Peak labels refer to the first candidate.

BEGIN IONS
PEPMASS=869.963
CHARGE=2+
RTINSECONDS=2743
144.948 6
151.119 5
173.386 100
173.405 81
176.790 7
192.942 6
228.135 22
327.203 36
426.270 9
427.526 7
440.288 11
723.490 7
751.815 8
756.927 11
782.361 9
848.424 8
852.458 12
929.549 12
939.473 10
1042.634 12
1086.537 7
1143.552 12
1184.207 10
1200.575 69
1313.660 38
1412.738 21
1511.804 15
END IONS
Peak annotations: b2 at 228.135, b3 at 327.203, b4 at 426.270, int. QVVL at 440.288, y9 at 939.473, y10 at 1086.537, y11 at 1143.552, y12 at 1200.575, y13 at 1313.660, y14 at 1412.738, y15 at 1511.804
Possible identities:
* VQVVLGGFSAGMFDAIK - 90%
Elemental formula: C80H127N19O22S
Backbone bonds with an ion: 7 of 16
Source protein: NMT1/THI5 like protein (FEAC_16880, A0A0D8FTJ8)
Residues the ladder does not order: V1-Q2, S9-K17

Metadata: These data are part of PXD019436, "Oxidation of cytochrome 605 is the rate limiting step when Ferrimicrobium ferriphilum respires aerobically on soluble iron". Biological source: Ferrimicrobium acidiphilum DSM 19497. Experimental condition: run type: fraction series; strain: DSM 19497; material: cells; fraction: basic reverse phase fraction 05. The proteins had been digested by trypsin. Instrument: Orbitrap Fusion (fragmentation by HCD).